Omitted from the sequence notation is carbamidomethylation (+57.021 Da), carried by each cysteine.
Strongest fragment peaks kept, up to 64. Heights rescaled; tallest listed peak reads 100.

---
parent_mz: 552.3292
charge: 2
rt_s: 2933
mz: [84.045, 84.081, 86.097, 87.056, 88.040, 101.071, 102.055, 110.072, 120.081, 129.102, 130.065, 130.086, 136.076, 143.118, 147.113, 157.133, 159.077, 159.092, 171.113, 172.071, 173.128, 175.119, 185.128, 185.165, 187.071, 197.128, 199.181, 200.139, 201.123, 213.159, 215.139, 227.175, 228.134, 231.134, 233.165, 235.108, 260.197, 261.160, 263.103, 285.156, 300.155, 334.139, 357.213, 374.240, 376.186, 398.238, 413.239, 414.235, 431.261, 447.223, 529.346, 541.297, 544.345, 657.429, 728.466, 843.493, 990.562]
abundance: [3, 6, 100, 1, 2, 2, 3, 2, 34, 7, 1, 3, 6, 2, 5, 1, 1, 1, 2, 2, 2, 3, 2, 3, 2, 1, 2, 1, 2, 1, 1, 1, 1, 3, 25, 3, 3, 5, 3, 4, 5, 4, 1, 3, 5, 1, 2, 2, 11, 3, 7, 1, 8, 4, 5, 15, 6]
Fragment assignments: 147.113 = y1 +K, 260.197 = y2 +L, 374.240 = y3 +N, 431.261 = y4 +G, 544.345 = y5 +I, 657.429 = y6 +L, 728.466 = y7 +A, 843.493 = y8 +D, 990.562 = y9 +F, 261.160 = b2 +IF, 376.186 = b3 +D, 447.223 = b4 +A, 129.102 = y1-H2O, 130.086 = y1-NH3, 357.213 = y3-NH3, 414.235 = y4-NH3, 233.165 = a2, 143.118 = int IG-CO, 157.133 = int AL-CO, 159.077 = int DA-CO, 171.113 = int IG, 172.071 = int GN, 185.128 = int AL, 187.071 = int DA, 199.181 = int LI-CO, 200.139 = int NL-CO, 227.175 = int LI, 228.134 = int NL, 235.108 = int FD-CO, 263.103 = int FD, 285.156 = int IGN, 300.155 = int DAL, 334.139 = int FDA, 398.238 = int LIGN, 413.239 = int DALI, 84.081 = immonium K-NH3, 86.097 = immonium L/I, 87.056 = immonium N, 88.040 = immonium D, 120.081 = immonium F
Candidate: IFDALIGNLK
P(correct): 99%
Mods: none; Chemical formula: C52H86N12O14; Calculated monoisotopic mass: 1102.6386 Da; Share of listed intensity explained: 87%; Bonds covered: 9 of 9; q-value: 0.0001; Protein: Uncharacterized protein (Cthe_3065, A3DJY2); Location: 150-159; Organism: Acetivibrio thermocellus; Measured neutral mass: 1102.644 Da; Order not fixed by the main ion series: none

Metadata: Sample conditions: organism: SEM1b microbial consortium (Ruminiclostridium thermocellum, Coprothermobacter proteolyticus, Methanothermobacter thermautotrophicus and others); material: cells from culture; medium: spruce cellulose medium; time: 23 h. Proteins were proteolysed with trypsin. Data were collected with HCD fragmentation on Q Exactive.